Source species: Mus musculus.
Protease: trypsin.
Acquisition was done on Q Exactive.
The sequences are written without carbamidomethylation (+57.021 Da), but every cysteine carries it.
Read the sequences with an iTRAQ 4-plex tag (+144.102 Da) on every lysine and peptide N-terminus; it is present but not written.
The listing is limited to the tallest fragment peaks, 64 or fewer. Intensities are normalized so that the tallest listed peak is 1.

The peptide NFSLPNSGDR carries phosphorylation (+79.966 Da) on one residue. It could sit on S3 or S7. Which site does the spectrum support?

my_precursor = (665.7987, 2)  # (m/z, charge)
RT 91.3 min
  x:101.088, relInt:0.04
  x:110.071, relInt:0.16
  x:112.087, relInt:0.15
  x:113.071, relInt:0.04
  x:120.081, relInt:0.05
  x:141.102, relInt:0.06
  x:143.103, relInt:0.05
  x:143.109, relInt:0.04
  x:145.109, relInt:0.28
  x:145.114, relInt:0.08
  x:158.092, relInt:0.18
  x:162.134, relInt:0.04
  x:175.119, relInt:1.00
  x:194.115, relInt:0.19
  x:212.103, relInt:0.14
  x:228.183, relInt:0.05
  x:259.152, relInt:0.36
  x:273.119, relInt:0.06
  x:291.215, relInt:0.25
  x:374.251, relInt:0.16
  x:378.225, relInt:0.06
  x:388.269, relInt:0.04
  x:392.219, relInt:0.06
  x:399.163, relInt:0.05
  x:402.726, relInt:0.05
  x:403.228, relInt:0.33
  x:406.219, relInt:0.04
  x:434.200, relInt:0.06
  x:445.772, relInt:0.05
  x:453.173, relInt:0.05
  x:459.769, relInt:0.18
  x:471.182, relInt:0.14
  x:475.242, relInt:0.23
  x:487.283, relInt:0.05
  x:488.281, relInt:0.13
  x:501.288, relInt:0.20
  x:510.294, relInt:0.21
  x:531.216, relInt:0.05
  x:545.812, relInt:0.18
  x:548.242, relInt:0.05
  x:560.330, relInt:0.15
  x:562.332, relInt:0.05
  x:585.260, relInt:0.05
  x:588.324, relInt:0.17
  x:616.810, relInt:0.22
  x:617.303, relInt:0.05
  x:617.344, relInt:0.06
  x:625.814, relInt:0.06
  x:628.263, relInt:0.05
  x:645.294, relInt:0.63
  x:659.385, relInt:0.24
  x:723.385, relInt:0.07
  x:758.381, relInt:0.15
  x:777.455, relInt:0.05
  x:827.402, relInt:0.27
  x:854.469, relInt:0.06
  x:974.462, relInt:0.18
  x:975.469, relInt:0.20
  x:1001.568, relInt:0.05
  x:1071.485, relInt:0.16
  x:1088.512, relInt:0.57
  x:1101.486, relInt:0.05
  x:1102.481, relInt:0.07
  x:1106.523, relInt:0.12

What is seen for y4 at 434.200, y6 at 645.294 and y7 at 758.381 fits S3 and does not fit S7. Position of the modification: S3. Written out: NFS(ph)LPNSGDR.

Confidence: confident, 99%
Assigned peaks: 112.087 (immonium R-NH3) | 120.081 (immonium F) | 145.109 (whole tag) | 158.092 (y1-NH3) | 175.119 (y1) | 212.103 (int. PN) | 259.152 (b1) | 273.119 (y2-NH3) | 378.225 (a2) | 406.219 (b2) | 434.200 (y4) | 471.182 (int. PNSGD) | 475.242 (b3-H3PO4) | 531.216 (y5-NH3) | 548.242 (y5) | 588.324 (b4-H3PO4) | 616.810 (p-H3PO4²⁺) | 628.263 (y6-NH3) | 645.294 (y6) | 758.381 (y7) | 827.402 (y8-H3PO4) | 974.462 (y9-H3PO4) | 975.469 (y9-H3PO4 iso1)